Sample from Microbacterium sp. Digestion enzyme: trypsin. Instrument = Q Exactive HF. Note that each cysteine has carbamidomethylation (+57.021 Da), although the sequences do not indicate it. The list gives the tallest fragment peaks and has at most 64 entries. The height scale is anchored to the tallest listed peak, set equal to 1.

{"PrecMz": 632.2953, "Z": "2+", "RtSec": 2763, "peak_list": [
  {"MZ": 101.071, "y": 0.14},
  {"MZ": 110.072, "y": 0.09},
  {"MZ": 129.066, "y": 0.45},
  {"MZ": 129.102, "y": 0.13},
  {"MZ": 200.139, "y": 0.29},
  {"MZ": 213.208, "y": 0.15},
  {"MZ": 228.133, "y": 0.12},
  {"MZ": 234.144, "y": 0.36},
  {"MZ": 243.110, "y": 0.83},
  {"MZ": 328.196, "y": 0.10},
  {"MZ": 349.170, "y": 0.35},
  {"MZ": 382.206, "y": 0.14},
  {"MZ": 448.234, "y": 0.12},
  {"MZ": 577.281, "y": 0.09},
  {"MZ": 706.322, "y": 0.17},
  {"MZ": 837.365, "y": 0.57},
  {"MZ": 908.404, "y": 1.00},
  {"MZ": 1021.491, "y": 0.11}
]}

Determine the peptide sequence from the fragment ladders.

The neutral mass of the precursor (m/z 632.2953, 2+) is 1262.576 Da.

Series: y; read from: C-terminus; start: water plus a proton (19.018):
y2 234.144: +215.126 = a gap that fits K + S (order open)
y3 349.170: +115.026 = D
y4 448.234: +99.064 = V
y5 577.281: +129.047 = E
y6 706.322: +129.041 = E
y7 837.365: +131.043 = M
y8 908.404: +71.039 = A
y9 1021.491: +113.087 = L/I
Last y ion to whole peptide (MH+): 242.09 = a gap that fits N + Q (order open)

The b ladder begins at 1.007 (a proton) and is read from the N-terminus:
b ion 129.066: +128.059 = a gap that fits Q, or A + G (order open)
b ion 243.110: +114.044 = N

That gives [128.059]NLAMEEVD[215.126]; these steps do not settle the rest. Leu and Ile weigh the same, so both are written L.

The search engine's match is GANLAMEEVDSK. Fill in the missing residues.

128.059 = GA (calculated 128.059)
215.126 = SK (calculated 215.127)
Whole peptide: calculated 1262.581 Da, measured 1262.576.

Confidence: very high
Peaks accounted for: 908.40 y8, 243.11 b3, 837.37 y7, 129.07 b2, 234.14 y2, 349.17 y3, 200.14 internal NL-CO, 706.32 y6, 101.07 a2, 129.10 y1-H2O, 228.13 internal NL, 448.23 y4, 1021.49 y9, 577.28 y5